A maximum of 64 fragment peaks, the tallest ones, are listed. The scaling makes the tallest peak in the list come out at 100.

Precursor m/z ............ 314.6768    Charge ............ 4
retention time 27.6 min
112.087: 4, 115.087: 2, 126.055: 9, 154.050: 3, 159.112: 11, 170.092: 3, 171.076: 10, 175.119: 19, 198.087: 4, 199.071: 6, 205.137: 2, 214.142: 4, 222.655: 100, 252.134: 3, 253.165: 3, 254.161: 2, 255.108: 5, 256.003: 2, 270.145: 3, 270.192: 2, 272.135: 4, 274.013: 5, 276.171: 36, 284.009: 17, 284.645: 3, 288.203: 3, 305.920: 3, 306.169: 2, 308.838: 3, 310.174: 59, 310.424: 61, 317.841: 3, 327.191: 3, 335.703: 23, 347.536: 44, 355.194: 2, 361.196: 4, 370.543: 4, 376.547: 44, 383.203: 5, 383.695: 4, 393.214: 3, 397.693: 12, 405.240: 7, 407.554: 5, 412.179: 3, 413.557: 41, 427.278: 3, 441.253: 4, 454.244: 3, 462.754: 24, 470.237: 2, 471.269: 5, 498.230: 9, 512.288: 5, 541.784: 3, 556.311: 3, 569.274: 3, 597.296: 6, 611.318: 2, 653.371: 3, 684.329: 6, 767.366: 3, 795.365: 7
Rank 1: QSVDRPELRR [confident]
Modifications: none | Error: -0.9 ppm | Taxon: Homo sapiens | Observed mass: 1254.678 Da | Order not fixed by the main ion series: P6-E7, L8-R9
Peak annotations:
m/z 175.12: y1+ +R
m/z 222.66: y3++ +LR
m/z 335.70: y5++ +PE
m/z 276.17: y6+++ +R
m/z 471.27: y7++ +D
m/z 347.54: y8+++ +V
m/z 376.55: y9+++ +S
m/z 361.20: b9+++
m/z 427.28: y3-NH3+
m/z 214.14: y3-NH3++
m/z 653.37: y5-NH3+
m/z 327.19: y5-NH3++
m/z 405.24: y6-NH3++
m/z 462.75: y7-NH3++
m/z 512.29: y8-NH3++
m/z 198.09: b2-H2O+
m/z 199.07: b2-NH3+
m/z 412.18: b4-H2O+
m/z 284.65: b5-H2O++
m/z 795.37: b7-NH3+
m/z 397.69: b7-H2O++
m/z 310.17: precursor-H2O++++
m/z 254.16: int(RP)
m/z 270.19: int(LR)
m/z 272.14: int(DR)
m/z 383.20: int(RPE)
m/z 498.23: int(DRPE)
m/z 112.09: immonium R-NH3
m/z 310.42: precursor-H2O++++ isotope

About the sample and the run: Taxon: Homo sapiens. The proteins underwent trypsin digestion. Fragmentation = HCD.